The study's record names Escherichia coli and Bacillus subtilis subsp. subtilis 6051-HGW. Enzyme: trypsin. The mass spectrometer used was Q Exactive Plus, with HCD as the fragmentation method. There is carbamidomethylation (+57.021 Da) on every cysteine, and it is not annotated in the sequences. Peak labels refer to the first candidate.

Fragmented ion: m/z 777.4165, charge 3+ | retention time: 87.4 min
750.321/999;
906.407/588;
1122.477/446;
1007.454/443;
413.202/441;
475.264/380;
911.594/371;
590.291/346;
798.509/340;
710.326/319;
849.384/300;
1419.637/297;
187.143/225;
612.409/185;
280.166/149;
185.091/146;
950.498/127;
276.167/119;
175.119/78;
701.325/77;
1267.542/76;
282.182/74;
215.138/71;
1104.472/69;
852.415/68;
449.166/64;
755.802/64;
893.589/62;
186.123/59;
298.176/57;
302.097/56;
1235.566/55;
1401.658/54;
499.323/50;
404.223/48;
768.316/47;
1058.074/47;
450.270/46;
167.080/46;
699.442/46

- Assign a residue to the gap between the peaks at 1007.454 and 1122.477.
  For a gap of 115.023, the match is aspartate (D), with residue mass 115.027.

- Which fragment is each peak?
  175.119 y1
276.167 y2
404.223 y3
475.264 y4
590.291 y5
750.321 y6
849.384 y7
906.407 y8
1007.454 y9
1122.477 y10
1235.566 y11
1419.637 y13
710.326 y13++
186.123 b2
499.323 b5
612.409 b6
699.442 b7
798.509 b8
911.594 b9
1104.472 y10-H2O
1401.658 y13-H2O
701.325 y13-H2O++
893.589 b9-H2O
167.080 int PS-H2O
185.091 int PS
187.143 int TI-CO
215.138 int TI
280.166 int IPS-H2O
298.176 int IPS
413.202 int PSID

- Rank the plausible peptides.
  GKVTIISVIPSIDTGVCDAQTR
Estimated confidence: very strong
Alternatives: none

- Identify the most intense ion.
  For m/z 750.321, the assignment is y6: the last 6 residues (CDAQTR), charge 1+.